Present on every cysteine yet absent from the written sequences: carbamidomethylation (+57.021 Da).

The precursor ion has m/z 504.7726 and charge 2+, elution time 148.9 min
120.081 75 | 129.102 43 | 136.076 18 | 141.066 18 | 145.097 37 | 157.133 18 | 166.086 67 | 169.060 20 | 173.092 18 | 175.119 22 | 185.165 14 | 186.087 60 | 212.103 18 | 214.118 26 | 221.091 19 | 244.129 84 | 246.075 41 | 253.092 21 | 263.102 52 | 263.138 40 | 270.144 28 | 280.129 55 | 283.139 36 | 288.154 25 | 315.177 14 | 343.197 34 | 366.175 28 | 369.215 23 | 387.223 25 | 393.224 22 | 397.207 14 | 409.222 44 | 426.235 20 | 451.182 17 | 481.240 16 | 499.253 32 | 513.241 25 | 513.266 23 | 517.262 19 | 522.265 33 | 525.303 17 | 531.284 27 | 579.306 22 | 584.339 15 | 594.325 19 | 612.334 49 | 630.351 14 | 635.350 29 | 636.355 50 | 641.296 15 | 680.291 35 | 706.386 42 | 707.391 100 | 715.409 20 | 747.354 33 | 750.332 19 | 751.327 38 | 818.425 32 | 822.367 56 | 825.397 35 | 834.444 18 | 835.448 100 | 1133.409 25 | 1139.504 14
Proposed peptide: SGVVSSIVNF (very strong, 99%)
Calculated monoisotopic mass: 1007.5288 Da | Mass error: +1.9 ppm | Cleavages seen: 6 of 9 | Measured neutral mass: 1007.531 Da | Cleavage: one end was not made by the enzyme
Explained peaks:
| m/z | ion |
|---|---|
| 166.086 | y1 |
| 280.129 | y2 |
| 244.129 | b3 |
| 343.197 | b4 |
| 517.262 | b6 |
| 630.351 | b7 |
| 263.102 | y2-NH3 |
| 499.253 | b6-H2O |
| 612.334 | b7-H2O |
| 270.144 | internal SSI-H2O |
| 288.154 | internal SSI |
| 387.223 | internal VSSI |
| 120.081 | imm F |

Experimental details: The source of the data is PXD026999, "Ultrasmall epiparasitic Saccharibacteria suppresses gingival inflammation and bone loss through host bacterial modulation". Organism of origin: Schaalia odontolytica. The study asks how association with the ultrasmall epibiont Saccharibacteria (TM7) changes its host bacterium Schaalia odontolytica XH001 and its ability to induce periodontal inflammation. Cell wall proteomes of XH001 cultures with and without the TM7 epibiont (5 biological replicates each) were compared by nanoLC-MS/MS. Sample details: material: cell wall; medium: brain heart infusion (BHI) broth; time: 24 h growth; extract: mutanolysin-released cell wall proteins. Digestion of the proteins employed trypsin. Data were collected on Orbitrap Fusion.